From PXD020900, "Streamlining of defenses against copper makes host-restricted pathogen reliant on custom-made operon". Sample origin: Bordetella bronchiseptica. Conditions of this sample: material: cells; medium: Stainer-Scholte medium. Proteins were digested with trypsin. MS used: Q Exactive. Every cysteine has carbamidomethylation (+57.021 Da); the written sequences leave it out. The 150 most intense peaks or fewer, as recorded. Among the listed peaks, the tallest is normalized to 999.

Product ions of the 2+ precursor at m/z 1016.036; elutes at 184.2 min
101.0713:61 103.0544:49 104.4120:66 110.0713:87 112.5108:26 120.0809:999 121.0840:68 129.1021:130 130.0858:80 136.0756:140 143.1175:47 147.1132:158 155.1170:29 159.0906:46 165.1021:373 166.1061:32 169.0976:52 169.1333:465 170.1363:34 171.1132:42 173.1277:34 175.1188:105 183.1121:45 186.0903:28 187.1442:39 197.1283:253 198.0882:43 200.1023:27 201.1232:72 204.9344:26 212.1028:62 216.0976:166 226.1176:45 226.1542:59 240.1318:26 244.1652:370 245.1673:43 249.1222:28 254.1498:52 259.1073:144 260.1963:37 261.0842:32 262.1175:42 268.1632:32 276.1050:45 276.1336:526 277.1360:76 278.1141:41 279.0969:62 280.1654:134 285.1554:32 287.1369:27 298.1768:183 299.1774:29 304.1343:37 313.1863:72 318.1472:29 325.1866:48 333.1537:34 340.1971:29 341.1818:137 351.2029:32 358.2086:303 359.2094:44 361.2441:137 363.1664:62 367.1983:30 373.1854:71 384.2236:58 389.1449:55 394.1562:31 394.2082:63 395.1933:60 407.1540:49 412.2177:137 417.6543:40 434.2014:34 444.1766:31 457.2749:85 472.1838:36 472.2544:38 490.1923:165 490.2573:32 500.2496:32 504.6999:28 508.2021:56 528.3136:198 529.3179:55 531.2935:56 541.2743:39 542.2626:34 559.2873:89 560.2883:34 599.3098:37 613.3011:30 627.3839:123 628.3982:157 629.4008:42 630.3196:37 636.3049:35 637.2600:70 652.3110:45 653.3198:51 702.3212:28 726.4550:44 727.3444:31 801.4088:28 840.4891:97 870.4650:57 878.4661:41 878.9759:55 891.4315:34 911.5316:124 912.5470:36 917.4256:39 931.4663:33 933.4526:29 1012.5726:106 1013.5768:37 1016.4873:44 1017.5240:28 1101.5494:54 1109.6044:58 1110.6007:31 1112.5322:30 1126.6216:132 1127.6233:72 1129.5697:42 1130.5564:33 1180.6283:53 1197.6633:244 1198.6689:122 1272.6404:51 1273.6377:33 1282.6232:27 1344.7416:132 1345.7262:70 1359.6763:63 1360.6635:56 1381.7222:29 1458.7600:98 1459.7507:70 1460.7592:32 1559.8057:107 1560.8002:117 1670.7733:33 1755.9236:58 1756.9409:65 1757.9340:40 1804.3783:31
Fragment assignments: y1 = 147.1132; y2 = 244.1652; y3 = 358.2086; y4 = 457.2749; y5 = 528.3136; y6 = 627.3839; y7 = 726.4550; y8 = 840.4891; y9 = 911.5316; y10 = 1012.5726; y11 = 1126.6216; y12 = 1197.6633; y13 = 1344.7416; y14 = 1458.7600; y15 = 1559.8057; y17 = 1755.9236; y17^2 = 878.4661; b2 = 276.1336; b3 = 373.1854; b4 = 472.2544; y1-18 = 129.1021; y1-17 = 130.0858; y2-18 = 226.1542; y3-18 = 340.1971; y3-17 = 341.1818; y11-17 = 1109.6044; y12-17 = 1180.6283; b2-17 = 259.1073; internal VA-28 = 143.1175; internal PV-28 = 169.1333; internal VA = 171.1132; internal VT-28 = 173.1277; internal VT-18 = 183.1121; internal PV = 197.1283; internal TN-18 = 198.0882; internal VT = 201.1232; internal NP = 212.1028; internal TN = 216.0976; internal QP = 226.1176; internal NF = 262.1175; internal PVT-18 = 280.1654; internal ANV = 285.1554; internal ANT = 287.1369; internal PVT = 298.1768; internal NVV = 313.1863; internal QPV = 325.1866; internal NFA = 333.1537; internal TNF = 363.1664; internal ANVV = 384.2236; internal PVTN = 412.2177; internal TNFA = 434.2014; internal PVTNF = 559.2873; internal PVTNFA = 630.3196; Imm-Q = 101.0713; Imm-F = 120.0809; Imm-F 13C = 121.0840; internal PV-28 13C = 170.1363; y2 13C = 245.1673; b2 13C = 277.1360; internal PVT 13C = 299.1774; y3 13C = 359.2094; y5 13C = 529.3179; internal PVTNF 13C = 560.2883; y10 13C = 1013.5768; y11-17 13C = 1110.6007; y11 13C = 1127.6233; y12 13C = 1198.6689; y14 13C = 1459.7507; y14 13C2 = 1460.7592; y15 13C = 1560.8002; y17 13C = 1756.9409; y17 13C2 = 1757.9340
Ranking:
  FQPVTNFANTANVVAVNPK | very high
Mods: none
Theoretical neutral mass: 2030.0585 Da
Intensity explained: 67%
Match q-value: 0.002
Protein's organism: Bordetella bronchiseptica
Measured neutral mass: 2030.057 Da
Specificity: one end was not made by the enzyme
Residues the ladder does not order: F1-Q2